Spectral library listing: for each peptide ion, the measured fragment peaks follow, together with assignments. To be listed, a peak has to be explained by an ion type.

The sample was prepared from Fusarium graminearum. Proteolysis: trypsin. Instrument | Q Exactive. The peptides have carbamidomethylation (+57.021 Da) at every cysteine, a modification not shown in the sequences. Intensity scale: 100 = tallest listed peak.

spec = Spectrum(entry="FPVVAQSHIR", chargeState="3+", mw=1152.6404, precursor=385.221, peaks=[(84.045, 8, "imm. Q-NH3"), (86.097, 38, "imm. L/I"), (101.072, 7, "imm. Q"), (110.072, 6, "imm. H"), (112.088, 2, "imm. R-NH3"), (120.081, 100, "imm. F"), (143.118, 10, "VA-CO internal"), (169.134, 56, "PV-CO internal"), (171.114, 7, "VA internal"), (171.150, 24, "VV-CO internal"), (175.120, 12, "y1+"), (197.129, 23, "PV internal"), (199.145, 10, "VV internal"), (200.104, 3, "AQ internal"), (213.136, 4, "y3++"), (217.134, 11, "a2+"), (225.099, 6, "SH internal"), (245.129, 5, "b2+"), (256.651, 2, "y4++"), (270.182, 1, "VVA internal"), (288.204, 9, "y2+"), (296.198, 5, "PVV internal"), (299.173, 2, "VAQ internal"), (311.676, 4, "y5-H2O++"), (312.166, 7, "y5-NH3++"), (320.681, 3, "y5++"), (336.199, 17, "y9+++"), (338.184, 3, "SHI internal"), (356.199, 17, "y6++"), (367.236, 3, "PVVA internal"), (397.222, 2, "y7-NH3++"), (405.734, 19, "y7++"), (425.263, 9, "y3+"), (455.269, 6, "y8++"), (495.270, 4, "y4-NH3+"), (512.295, 23, "y4+"), (622.347, 3, "y5-H2O+"), (623.326, 5, "y5-NH3+"), (640.355, 20, "y5+"), (693.387, 1, "y6-H2O+"), (694.368, 6, "y6-NH3+"), (711.391, 45, "y6+"), (793.437, 2, "y7-NH3+"), (810.461, 21, "y7+"), (909.524, 5, "y8+")])
Assignment confidence: firm

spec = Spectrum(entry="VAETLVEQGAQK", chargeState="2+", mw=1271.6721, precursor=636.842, peaks=[(101.072, 10, "imm. Q"), (102.056, 15, "imm. E"), (129.066, 4, "GA internal"), (129.103, 19, "y1-H2O+"), (130.087, 7, "y1-NH3+"), (143.118, 66, "a2+"), (147.113, 14, "y1+"), (171.113, 90, "b2+"), (173.093, 7, "AE-CO internal"), (185.165, 6, "LV-CO internal"), (187.144, 12, "TL-CO internal"), (197.129, 5, "TL-H2O internal"), (201.088, 17, "AE internal"), (203.103, 5, "ET-CO internal"), (213.088, 20, "ET-H2O internal"), (213.160, 5, "LV internal"), (215.140, 14, "TL internal"), (229.119, 5, "VE internal"), (231.098, 12, "ET internal"), (240.098, 5, "EQ-H2O internal"), (257.127, 7, "QGA internal"), (257.161, 9, "y2-H2O+"), (258.109, 5, "EQ internal"), (258.146, 13, "y2-NH3+"), (275.172, 11, "y2+"), (284.125, 18, "AET-H2O internal"), (296.195, 6, "TLV-H2O internal"), (300.156, 20, "b3+"), (302.135, 18, "AET internal"), (314.208, 7, "TLV internal"), (326.171, 12, "ETL-H2O internal"), (344.182, 5, "ETL internal"), (346.209, 9, "y3+"), (357.177, 5, "VEQ internal"), (383.193, 13, "b4-H2O+"), (386.168, 3, "EQGA internal"), (401.204, 10, "b4+"), (403.231, 38, "y4+"), (415.218, 7, "AETL internal"), (443.252, 5, "ETLV internal"), (496.279, 12, "b5-H2O+"), (531.290, 26, "y5+"), (642.326, 16, "y6-H2O+"), (660.333, 76, "y6+"), (742.381, 7, "y7-NH3+"), (759.401, 100, "y7+"), (872.485, 42, "y8+"), (956.500, 3, "y9-NH3+"), (973.533, 41, "y9+"), (1084.568, 7, "y10-H2O+"), (1085.556, 4, "y10-NH3+"), (1102.577, 24, "y10+"), (1173.622, 13, "y11+")])
Assignment confidence: firm